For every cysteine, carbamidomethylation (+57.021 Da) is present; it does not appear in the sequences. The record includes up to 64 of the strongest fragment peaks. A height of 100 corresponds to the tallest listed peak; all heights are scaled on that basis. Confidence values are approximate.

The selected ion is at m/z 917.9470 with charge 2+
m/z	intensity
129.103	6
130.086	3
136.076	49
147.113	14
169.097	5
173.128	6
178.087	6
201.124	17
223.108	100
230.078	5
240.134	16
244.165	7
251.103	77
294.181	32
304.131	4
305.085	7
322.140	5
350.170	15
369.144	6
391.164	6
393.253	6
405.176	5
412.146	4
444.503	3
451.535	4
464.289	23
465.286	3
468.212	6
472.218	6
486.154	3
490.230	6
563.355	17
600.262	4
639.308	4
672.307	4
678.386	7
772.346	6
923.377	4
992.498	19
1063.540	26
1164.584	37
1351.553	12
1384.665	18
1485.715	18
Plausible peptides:
- SYVTGYTAS[+27.9949]QADVAVFK, probability 0.85
- anything else, probability 0.15
Modifications: formylation on S9
Share of listed intensity explained: 81%
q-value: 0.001
Protein's organism: Sordaria macrospora
Measured neutral mass: 1833.879 Da
Order not fixed by the main ion series: S1-Y2, G5-Y6, S9-A11
Annotation:
129.103	6	y1-18
130.086	3	y1-17
136.076	49	imm(Y)
147.113	14	y1
169.097	5	none
173.128	6	int(VT-28)
178.087	6	none
201.124	17	int(VT)
223.108	100	a2
230.078	5	none
240.134	16	none
244.165	7	none
251.103	77	b2
294.181	32	y2
304.131	4	int(TGY-18)
305.085	7	none
322.140	5	int(TGY)
350.170	15	b3
369.144	6	none
391.164	6	none
393.253	6	y3
405.176	5	none
412.146	4	none
444.503	3	none
451.535	4	none
464.289	23	y4
465.286	3	none
468.212	6	none
472.218	6	none
486.154	3	none
490.230	6	b5-18
563.355	17	y5
600.262	4	none
639.308	4	none
672.307	4	none
678.386	7	y6
772.346	6	b7
923.377	4	none
992.498	19	y9
1063.540	26	y10
1164.584	37	y11
1351.553	12	none
1384.665	18	y13
1485.715	18	y14

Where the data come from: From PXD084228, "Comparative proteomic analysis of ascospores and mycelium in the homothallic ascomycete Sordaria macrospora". Sample: Sordaria macrospora. The study compares the proteomes of wild-type Sordaria macrospora sexual spores (ascospores) and vegetative mycelium to understand spore stress resistance. Three biological replicates per stage were analysed by label-free quantitative LC-MS after gel fractionation of each sample. Mycelium (liquid SWG, 4 days) or ascospores (solid SWG, 9-12 days) ground in liquid nitrogen, lysed; 12% SDS-PAGE lanes cut into 6 slices, in-gel digestion, C18 STAGE tips; nanoLC C18 on Q Exactive HF, data-dependent top-10 HCD. Sample conditions: genotype: wild type; medium: SWG medium. The protease used was trypsin. Acquired on Q Exactive HF with HCD.